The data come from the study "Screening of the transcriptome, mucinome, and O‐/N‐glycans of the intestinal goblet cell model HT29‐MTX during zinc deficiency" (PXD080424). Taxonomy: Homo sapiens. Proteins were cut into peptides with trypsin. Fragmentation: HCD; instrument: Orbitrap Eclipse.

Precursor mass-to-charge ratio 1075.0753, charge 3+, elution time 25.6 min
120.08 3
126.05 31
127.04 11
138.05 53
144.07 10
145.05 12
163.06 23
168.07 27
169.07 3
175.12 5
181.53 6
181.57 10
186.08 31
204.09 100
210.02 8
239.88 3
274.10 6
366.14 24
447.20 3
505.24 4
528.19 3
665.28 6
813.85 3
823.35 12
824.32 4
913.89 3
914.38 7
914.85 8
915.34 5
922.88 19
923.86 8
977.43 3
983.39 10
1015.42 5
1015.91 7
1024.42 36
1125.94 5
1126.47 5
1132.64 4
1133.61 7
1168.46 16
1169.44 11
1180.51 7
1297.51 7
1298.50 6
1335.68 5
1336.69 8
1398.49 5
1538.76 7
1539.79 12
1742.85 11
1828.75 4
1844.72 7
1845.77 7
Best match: FAN(+1378.48)NTEGQC(+57.02)GTC(+57.02)TNDR (fairly confident)
Mods: an N-glycan of composition HexNAc2Hex6 on N3, carbamidomethylation on C9 and carbamidomethylation on C12
Molecular formula: C122H195N27O70S2
Intensity explained: 57%
From protein: Mucin-5AC (MUC5AC, P98088)
Protein positions: 5055-5070
Taxon: Homo sapiens
Observed mass: 3222.204 Da
Order taken from the database: F1-N4, G7-C9, G10-T11, T13-D15
Ions assigned: 120.08 -> F immonium | 138.05 -> HexNAc fragment | 144.07 -> HexNAc fragment | 168.07 -> HexNAc-2H2O | 169.07 -> HexNAc-2H2O isotope | 175.12 -> y1 | 186.08 -> HexNAc-H2O | 204.09 -> HexNAc | 366.14 -> HexHexNAc | 447.20 -> b4 | 505.24 -> y4 | 528.19 -> Hex2HexNAc | 665.28 -> y5 | 823.35 -> y7 | 922.88 -> Y0 2+ | 1024.42 -> Y1 2+ | 1168.46 -> y10 | 1297.51 -> y11 | 1844.72 -> Y0